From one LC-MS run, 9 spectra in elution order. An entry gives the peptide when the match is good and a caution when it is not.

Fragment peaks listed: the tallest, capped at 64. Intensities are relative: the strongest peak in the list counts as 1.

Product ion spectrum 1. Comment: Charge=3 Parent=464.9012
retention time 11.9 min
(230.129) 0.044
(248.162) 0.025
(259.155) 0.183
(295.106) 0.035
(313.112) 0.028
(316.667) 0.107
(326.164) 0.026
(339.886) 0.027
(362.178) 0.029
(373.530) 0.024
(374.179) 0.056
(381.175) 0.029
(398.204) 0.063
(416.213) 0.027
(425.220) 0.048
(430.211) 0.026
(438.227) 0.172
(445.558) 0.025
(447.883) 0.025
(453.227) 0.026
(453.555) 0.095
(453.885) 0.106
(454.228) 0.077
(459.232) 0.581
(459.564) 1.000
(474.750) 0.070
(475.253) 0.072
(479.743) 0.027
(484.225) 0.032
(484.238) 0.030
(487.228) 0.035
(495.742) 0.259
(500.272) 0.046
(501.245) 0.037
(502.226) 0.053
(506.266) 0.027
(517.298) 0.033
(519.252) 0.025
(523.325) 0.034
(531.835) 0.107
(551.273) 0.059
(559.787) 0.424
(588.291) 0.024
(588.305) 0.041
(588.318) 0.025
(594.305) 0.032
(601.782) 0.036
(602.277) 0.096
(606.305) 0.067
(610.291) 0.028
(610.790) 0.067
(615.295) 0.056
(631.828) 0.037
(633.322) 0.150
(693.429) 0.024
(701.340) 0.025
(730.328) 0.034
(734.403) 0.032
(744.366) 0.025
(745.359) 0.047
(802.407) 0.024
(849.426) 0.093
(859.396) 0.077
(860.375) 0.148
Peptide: none found

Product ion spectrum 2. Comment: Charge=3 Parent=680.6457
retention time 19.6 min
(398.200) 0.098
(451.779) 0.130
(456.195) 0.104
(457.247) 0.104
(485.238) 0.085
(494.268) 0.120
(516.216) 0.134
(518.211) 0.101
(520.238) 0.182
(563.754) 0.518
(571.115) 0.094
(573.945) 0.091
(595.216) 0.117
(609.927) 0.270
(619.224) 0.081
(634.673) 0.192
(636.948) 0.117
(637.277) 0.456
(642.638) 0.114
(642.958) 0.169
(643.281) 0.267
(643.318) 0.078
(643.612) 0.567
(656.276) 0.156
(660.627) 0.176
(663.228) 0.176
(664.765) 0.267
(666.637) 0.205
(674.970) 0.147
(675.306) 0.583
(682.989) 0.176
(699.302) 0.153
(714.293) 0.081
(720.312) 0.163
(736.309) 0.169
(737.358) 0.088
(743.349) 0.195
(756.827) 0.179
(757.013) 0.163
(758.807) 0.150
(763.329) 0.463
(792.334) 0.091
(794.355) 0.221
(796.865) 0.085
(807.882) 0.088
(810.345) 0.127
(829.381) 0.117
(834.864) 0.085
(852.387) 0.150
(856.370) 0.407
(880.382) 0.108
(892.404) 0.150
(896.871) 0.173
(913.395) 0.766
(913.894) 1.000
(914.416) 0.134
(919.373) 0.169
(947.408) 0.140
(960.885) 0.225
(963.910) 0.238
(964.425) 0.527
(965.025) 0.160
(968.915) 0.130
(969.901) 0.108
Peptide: ITNWSHRDDSDNAAFYK
Reliability: probable, 90%
Alternatives: none close
Share of listed intensity explained: 27%
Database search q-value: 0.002
Ion assignments:
457.247  y3
763.329  y13++
856.370  y14++
913.395  y15++
963.910  y16++
756.827  b13++
792.334  b14++
947.408  b16++
674.970  p-NH3+++
913.894  y15++ 13C

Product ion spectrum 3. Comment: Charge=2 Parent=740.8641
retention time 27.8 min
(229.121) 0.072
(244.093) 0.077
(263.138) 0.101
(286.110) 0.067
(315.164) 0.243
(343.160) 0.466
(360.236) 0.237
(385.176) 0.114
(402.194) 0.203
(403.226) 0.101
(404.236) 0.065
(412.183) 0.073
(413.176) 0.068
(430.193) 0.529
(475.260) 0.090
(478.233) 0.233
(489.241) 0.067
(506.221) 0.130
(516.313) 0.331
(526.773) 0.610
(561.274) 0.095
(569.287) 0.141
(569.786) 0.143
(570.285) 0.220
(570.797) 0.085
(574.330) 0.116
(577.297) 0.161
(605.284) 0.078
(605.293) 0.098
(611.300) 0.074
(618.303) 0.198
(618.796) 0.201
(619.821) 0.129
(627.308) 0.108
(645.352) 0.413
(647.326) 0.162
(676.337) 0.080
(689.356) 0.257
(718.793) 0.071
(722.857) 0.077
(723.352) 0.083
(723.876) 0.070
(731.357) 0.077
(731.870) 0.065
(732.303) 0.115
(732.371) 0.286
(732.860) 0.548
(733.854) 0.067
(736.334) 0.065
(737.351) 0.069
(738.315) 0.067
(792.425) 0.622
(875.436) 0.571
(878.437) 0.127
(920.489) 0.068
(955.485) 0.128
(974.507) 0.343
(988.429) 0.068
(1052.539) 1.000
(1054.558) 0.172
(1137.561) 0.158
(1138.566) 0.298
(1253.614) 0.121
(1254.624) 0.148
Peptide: no peptide assigned
Some peaks fit a peptide that may have been co-isolated: GEGVYVWDVDGKR, 2+, precursor 740.36. Ions: b3 244.093, b4 343.160, y3 360.236, y4 475.260, b5 506.221, y5 574.330, b6 605.293, y6 689.356, y7 875.436, y8 974.507

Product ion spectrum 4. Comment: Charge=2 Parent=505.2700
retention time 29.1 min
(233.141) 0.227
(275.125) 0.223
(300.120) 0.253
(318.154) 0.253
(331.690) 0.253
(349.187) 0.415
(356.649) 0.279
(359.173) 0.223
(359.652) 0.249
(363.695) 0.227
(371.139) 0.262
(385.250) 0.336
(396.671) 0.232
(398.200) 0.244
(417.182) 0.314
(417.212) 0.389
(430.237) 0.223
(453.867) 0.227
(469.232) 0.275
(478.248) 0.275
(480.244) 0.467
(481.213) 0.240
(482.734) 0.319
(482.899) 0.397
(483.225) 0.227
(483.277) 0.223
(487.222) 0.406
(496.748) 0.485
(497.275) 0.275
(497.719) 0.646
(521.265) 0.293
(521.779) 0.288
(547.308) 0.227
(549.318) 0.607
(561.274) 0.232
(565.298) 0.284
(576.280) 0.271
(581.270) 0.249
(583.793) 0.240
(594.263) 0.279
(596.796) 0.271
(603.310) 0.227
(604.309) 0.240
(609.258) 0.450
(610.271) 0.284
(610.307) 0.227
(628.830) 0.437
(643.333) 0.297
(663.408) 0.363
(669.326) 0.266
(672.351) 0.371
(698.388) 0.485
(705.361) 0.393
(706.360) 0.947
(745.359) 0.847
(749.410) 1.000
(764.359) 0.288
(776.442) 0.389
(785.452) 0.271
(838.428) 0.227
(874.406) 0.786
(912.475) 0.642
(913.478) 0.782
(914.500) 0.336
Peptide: unknown

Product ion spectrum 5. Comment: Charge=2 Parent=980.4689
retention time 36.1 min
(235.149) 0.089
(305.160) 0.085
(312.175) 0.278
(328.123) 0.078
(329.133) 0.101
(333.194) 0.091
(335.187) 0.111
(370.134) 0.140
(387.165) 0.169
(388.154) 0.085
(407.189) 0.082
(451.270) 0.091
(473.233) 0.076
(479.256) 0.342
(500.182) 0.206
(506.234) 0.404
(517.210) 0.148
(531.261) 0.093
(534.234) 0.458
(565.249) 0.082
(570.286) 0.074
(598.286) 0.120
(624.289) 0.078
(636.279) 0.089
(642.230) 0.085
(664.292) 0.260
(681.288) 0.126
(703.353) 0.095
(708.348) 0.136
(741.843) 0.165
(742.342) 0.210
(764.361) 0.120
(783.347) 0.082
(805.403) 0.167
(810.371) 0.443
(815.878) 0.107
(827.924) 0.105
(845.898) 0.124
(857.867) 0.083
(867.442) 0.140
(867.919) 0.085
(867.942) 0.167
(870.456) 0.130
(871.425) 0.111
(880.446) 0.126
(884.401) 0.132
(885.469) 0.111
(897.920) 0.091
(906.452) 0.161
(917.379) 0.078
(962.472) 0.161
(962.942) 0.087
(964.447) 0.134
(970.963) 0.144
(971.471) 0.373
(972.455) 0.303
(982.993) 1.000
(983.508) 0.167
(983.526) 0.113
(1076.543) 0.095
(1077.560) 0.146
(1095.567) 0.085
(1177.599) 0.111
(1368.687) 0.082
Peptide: no peptide assigned
Some peaks fit a peptide that may have been co-isolated: SNQGFFTTGLTDGANITSK, 2+, precursor 979.97. Ions: b4 387.165, b5 534.234, y8 805.403, y9 906.452, y12 1177.599

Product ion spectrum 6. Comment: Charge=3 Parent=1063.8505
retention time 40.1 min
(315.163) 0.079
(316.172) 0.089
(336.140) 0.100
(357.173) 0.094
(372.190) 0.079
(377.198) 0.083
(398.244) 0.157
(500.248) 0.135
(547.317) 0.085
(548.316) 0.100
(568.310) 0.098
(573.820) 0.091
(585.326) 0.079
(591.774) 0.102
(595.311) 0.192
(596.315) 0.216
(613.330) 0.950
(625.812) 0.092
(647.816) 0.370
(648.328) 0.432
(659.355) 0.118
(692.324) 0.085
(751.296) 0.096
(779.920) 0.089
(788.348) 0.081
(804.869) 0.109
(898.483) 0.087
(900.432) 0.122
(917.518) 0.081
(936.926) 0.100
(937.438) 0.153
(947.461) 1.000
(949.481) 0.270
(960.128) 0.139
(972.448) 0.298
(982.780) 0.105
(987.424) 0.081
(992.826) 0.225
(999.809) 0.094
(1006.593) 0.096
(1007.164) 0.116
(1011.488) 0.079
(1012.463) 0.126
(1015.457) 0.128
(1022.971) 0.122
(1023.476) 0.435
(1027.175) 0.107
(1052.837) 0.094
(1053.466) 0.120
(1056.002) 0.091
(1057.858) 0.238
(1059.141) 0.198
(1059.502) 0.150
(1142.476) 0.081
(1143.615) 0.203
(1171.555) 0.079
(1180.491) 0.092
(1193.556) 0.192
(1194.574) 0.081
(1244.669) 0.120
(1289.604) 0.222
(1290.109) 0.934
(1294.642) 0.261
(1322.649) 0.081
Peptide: unassigned

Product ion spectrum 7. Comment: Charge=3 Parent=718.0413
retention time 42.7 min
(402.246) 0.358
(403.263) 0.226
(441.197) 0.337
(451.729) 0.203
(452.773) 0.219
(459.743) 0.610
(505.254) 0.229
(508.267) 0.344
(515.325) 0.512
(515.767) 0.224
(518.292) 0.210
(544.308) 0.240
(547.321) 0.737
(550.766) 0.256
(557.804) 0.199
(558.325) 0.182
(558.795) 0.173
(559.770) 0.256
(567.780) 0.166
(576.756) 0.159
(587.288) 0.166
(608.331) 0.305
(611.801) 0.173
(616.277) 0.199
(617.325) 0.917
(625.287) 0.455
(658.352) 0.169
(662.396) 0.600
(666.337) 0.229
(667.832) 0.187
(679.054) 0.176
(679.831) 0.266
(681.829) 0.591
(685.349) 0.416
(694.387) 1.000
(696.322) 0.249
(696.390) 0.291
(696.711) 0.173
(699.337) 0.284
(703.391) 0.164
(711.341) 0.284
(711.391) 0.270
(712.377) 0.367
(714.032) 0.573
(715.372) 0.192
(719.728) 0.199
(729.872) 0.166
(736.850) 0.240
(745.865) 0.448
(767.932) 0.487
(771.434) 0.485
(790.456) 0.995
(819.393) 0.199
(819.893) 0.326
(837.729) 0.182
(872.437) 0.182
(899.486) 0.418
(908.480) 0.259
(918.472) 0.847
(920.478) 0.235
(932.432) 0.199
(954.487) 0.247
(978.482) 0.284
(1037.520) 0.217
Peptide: no peptide assigned

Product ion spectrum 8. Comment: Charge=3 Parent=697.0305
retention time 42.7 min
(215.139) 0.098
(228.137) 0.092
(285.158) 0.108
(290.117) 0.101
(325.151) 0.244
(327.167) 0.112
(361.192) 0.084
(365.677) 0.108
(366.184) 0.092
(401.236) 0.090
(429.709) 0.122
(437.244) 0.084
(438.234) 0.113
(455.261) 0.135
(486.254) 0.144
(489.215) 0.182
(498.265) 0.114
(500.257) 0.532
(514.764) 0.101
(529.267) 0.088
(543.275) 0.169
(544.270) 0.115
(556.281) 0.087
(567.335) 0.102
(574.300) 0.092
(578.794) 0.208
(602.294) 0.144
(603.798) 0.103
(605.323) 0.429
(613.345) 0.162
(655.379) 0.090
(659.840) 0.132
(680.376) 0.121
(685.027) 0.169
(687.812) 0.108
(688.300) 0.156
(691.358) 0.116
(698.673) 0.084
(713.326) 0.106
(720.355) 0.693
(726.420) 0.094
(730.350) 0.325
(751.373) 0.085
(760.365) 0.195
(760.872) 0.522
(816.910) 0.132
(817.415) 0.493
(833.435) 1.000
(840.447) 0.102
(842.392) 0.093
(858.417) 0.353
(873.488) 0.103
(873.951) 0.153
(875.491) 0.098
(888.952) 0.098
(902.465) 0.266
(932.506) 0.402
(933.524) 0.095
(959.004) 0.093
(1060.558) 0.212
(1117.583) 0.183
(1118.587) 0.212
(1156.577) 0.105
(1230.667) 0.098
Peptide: no reliable match
Some peaks fit a peptide that may have been co-isolated: MSAAQLQQIGGAVLDAATTNK, 3+, precursor 696.70. Ions: b3 290.117, b5 489.215, b6 602.294, y6 605.323, y7 720.355, b7 730.350, y8 833.435, b8 858.417, y9 932.506, y11 1060.558, y12 1117.583, b12 1156.577, y13 1230.667

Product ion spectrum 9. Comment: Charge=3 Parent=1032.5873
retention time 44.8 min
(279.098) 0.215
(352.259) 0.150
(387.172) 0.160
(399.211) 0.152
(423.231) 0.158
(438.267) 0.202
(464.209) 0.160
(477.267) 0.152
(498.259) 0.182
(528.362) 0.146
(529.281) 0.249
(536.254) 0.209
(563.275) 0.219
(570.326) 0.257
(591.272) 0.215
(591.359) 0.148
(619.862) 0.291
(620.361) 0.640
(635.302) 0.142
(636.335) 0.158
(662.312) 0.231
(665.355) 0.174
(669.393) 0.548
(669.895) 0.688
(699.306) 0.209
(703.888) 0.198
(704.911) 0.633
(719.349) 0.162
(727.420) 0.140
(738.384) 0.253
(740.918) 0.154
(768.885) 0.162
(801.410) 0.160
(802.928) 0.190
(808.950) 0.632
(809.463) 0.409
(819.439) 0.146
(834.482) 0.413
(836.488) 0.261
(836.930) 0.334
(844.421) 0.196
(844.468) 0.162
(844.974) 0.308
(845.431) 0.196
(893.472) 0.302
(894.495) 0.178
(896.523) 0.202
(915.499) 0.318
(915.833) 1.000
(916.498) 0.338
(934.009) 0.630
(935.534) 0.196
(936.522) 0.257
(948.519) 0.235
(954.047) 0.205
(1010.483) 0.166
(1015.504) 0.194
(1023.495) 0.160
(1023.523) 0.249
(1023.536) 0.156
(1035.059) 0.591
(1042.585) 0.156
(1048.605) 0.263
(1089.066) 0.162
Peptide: no confident match

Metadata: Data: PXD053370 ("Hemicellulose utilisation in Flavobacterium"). The sample originates from Flavobacterium sp. F52. Recorded for this sample: strain: DSM2064 (UW101); material: whole cells; medium: minimal A medium with xyloglucan. The sample was digested using trypsin. Acquired on Orbitrap Fusion.